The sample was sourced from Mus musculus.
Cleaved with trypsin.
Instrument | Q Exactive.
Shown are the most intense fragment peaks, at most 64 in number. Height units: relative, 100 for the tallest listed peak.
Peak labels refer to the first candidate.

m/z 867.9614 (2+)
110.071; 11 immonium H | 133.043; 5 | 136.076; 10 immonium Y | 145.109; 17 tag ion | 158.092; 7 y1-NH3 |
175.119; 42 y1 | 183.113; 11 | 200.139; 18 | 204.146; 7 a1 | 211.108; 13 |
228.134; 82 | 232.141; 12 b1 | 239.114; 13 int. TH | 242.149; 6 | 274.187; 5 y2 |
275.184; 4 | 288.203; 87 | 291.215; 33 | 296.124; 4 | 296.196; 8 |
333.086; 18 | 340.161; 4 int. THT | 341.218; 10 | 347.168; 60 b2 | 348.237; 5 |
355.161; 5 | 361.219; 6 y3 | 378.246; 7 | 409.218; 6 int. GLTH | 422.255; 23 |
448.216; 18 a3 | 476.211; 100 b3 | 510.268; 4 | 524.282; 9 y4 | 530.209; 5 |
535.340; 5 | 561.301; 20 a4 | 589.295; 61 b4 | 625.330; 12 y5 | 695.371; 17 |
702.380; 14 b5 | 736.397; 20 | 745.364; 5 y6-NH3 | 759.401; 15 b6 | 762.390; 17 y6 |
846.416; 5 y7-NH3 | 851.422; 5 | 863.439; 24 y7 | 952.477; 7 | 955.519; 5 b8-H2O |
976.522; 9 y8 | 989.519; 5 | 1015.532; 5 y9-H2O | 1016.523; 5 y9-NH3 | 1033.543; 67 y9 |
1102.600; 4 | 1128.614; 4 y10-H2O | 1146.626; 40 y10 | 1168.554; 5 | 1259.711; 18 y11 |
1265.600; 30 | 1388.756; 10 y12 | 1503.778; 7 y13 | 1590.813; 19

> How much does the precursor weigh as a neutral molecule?
M = (m/z − 1.00728) × 2 = 1733.908 Da.

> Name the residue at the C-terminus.
Arginine, written R.

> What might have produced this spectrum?
(itraq4)-SDELLGLTHTYSVR, 99%